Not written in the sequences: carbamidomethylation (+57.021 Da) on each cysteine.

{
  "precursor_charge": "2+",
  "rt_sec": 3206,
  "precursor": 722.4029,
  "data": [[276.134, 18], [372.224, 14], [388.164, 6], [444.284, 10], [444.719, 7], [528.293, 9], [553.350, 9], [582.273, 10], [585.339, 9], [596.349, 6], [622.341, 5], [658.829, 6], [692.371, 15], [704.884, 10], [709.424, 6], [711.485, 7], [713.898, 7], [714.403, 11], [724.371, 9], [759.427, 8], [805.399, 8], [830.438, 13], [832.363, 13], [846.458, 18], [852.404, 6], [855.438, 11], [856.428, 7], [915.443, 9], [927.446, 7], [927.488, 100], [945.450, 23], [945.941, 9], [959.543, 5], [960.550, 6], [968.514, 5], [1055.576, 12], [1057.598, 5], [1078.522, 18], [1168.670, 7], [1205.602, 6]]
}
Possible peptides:
- FQLKPDELNALR (prob. 0.90)
Calculated mass: 1442.7882 Da | Explained intensity: 39% | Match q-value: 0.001
Peak identities: 276.134: b2, 528.293: y9 2+, 596.349: b5-H2O, 713.898: precursor-NH3 2+, 714.403: precursor-NH3 2+ isotope, 830.438: y7, 927.488: y8, 1055.576: y9, 1168.670: y10

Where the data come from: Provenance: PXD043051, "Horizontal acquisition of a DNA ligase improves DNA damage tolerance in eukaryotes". In terms of species, the sample is from Adineta vaga. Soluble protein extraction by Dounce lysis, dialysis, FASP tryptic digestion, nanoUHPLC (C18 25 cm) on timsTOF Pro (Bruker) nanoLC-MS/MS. The digestion used trypsin. The peptides were measured on timsTOF Pro.